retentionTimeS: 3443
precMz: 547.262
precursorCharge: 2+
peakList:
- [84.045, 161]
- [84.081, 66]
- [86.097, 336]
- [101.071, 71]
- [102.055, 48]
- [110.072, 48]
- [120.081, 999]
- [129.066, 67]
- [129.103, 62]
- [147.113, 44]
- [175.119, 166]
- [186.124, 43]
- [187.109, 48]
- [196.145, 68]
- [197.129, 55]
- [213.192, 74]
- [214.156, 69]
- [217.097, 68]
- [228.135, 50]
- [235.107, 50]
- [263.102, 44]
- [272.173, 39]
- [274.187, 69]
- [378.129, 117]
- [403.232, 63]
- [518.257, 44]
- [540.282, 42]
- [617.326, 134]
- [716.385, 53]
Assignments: y1 = 175.12 | y2 = 274.19 | y3 = 403.23 | y4 = 518.26 | y5 = 617.33 | y6 = 716.39 | b2 = 263.10 | b3 = 378.13 | a2 = 235.11 | immonium E-H2O = 84.05 | immonium E = 102.06 | immonium F = 120.08
Peptide call: FDDVVDEVR 0.99
Mods: none
Chemical formula: C47H72N12O18
Calculated monoisotopic mass: 1092.5088 Da
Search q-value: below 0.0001
Observed mass: 1092.509 Da
Stretches of unproven order: F1-D2

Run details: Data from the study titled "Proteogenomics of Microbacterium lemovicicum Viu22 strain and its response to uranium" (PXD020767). Sample source (organism): Microbacterium sp. LEw-1055. Shotgun proteomics of the bacterium Microbacterium lemovicicum Viu22 exposed to 10 µM uranyl nitrate versus an untreated control, sampled at 30 min, 4 h and 24 h. Proteins were identified against a database derived from the strain's complete genome. Experimental condition: strain: Viu22. Digest: trypsin. Instrument: Q Exactive HF.